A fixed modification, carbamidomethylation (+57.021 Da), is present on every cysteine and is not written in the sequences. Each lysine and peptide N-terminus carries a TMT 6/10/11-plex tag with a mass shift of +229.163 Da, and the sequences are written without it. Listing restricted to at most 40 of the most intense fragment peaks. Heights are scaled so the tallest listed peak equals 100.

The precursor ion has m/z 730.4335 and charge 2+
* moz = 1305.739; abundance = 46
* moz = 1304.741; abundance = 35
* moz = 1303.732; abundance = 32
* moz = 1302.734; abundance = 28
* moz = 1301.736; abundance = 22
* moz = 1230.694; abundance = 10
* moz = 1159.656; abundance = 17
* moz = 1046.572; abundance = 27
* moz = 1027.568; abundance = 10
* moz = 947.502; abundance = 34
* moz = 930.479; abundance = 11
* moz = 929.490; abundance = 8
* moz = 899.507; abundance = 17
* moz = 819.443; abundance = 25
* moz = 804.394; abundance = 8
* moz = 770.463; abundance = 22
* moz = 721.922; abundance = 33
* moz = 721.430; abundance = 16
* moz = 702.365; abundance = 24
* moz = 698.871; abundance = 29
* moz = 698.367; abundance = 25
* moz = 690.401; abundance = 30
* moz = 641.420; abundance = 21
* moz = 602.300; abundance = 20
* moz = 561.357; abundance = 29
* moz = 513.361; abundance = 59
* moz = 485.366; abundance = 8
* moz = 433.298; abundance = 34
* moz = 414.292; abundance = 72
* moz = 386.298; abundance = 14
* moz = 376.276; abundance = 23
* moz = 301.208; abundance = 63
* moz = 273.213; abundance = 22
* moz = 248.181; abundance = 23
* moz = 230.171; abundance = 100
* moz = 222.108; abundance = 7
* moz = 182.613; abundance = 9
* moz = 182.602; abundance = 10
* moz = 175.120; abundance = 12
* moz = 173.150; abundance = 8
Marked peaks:
376.276,y1
433.298,y2
561.357,y3
690.401,y4
819.443,y5
947.502,y6
1046.572,y7
1159.656,y8
301.208,b1
414.292,b2
513.361,b3
641.420,b4
770.463,b5
899.507,b6
1027.568,b7
929.490,y6-H2O
930.479,y6-NH3
273.213,a1
386.298,a2
485.366,a3
721.430,p-H2O(2+)
721.922,p-NH3(2+)
230.171,whole tag
Sequences that fit:
1. ALVQEEQGK - very high
Chemical formula: C58[13C]8H112N14[15N]2O20 | Theoretical neutral mass: 1458.8448 Da | Precursor mass error: +5.2 ppm | Intensity explained: 67% | Bonds covered: 8 of 8 | Protein: ATP-dependent Clp protease ATP-binding subunit ClpA (clpA, A0A6P1ZJ79) | Taxon: Oceanidesulfovibrio marinus | Peptide ends: one end was not made by the enzyme

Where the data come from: The sample is from Oceanidesulfovibrio marinus. Sample details: run type: fraction series; strain: CS1; material: cells. Enzyme: trypsin. Setup: Q Exactive Plus, HCD.